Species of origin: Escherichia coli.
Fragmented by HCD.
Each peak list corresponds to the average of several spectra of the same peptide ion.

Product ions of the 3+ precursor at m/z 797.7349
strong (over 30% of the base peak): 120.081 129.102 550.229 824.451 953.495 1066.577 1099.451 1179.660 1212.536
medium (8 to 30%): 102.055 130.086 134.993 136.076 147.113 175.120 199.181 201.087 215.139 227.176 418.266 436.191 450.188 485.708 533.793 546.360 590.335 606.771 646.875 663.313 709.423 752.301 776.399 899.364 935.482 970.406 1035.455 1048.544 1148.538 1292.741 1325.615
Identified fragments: 147.113 is y1+ +K, 418.266 is y4+ +ASL, 546.360 is y5+ +K, 709.423 is y6+ +Y, 824.451 is y7+ +D, 953.495 is y8+ +E, 1066.577 is y9+ +L, 533.793 is y9++, 1179.660 is y10+ +L, 590.335 is y10++, 1292.741 is y11+ +L, 646.875 is y11++, 752.301 is b6+, 899.364 is b7+ +F, 450.188 is b7++, 970.406 is b8+ +A, 485.708 is b8++, 1099.451 is b9+ +E, 550.229 is b9++, 1212.536 is b10+ +L, 606.771 is b10++, 1325.615 is b11+ +L, 663.313 is b11++, 129.102 is y1-H2O+, 130.086 is y1-NH3+, 935.482 is y8-H2O+, 1035.455 is b9-CH4SO+, 1148.538 is b10-CH4SO+, 776.399 is p-CH4SO+++, 199.181 is LL-CO internal, 201.087 is AE internal, 227.176 is LL internal, 102.055 is imm. E, 120.081 is imm. F, 136.076 is imm. Y
Ranked matches: {"RGFEM[+15.9949]DFAELLLEDYKASLK": "99%"}
Residues whose order the peaks leave open: R1-D6, A17-L19